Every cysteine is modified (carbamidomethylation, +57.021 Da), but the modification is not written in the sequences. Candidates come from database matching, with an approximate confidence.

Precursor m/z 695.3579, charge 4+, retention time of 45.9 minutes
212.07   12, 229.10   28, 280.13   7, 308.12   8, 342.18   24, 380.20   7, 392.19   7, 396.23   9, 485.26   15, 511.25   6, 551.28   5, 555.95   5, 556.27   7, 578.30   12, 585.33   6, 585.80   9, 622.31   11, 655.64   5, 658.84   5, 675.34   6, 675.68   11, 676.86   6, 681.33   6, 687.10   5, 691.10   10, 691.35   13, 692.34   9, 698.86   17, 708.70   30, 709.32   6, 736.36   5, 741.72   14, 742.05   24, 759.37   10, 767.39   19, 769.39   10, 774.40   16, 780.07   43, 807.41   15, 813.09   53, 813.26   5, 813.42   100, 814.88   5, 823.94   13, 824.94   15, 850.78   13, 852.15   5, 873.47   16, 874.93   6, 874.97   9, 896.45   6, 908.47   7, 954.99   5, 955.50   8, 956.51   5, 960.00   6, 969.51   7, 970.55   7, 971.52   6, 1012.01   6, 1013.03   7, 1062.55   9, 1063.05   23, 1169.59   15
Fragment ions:
| m/z | ion |
|---|---|
| 212.07 | b2-17 |
| 229.10 | b2 |
| 342.18 | b3 |
| 380.20 | y7(2+) |
| 485.26 | y9(2+) |
| 551.28 | y5 |
| 556.27 | b5 |
| 622.31 | y6 |
| 681.33 | int. PLHAFD |
| 691.10 | precursor-17(4+) |
| 691.35 | precursor-17(4+) M+1 |
| 698.86 | y13(2+) |
| 708.70 | y19(3+) |
| 741.72 | y20(3+) |
| 742.05 | y20(3+) M+1 |
| 759.37 | y7 |
| 767.39 | y14(2+) |
| 780.07 | y21(3+) |
| 813.09 | y22(3+) |
| 813.42 | y22(3+) M+1 |
| 823.94 | y15(2+) |
| 850.78 | y23(3+) |
| 873.47 | y16(2+) |
| 896.45 | b16-18(2+) |
| 954.99 | y17(2+) |
| 955.50 | y17(2+) M+1 |
| 969.51 | y9 |
| 1012.01 | y18(2+) |
| 1062.55 | y19(2+) |
| 1169.59 | y21(2+) |
Best match: NNIVDVTNYVLHELGQPLHAFDAAK (confidence 0.99)
PTMs: none
Error: -4.0 ppm
Matched intensity: 66%
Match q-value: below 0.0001

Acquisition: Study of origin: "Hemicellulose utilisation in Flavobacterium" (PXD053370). The analysed material came from Flavobacterium sp. F52. Conditions of this sample: material: whole cells; medium: minimal A medium with glucose. Digestion of the proteins employed trypsin. Acquisition was done on Orbitrap Fusion.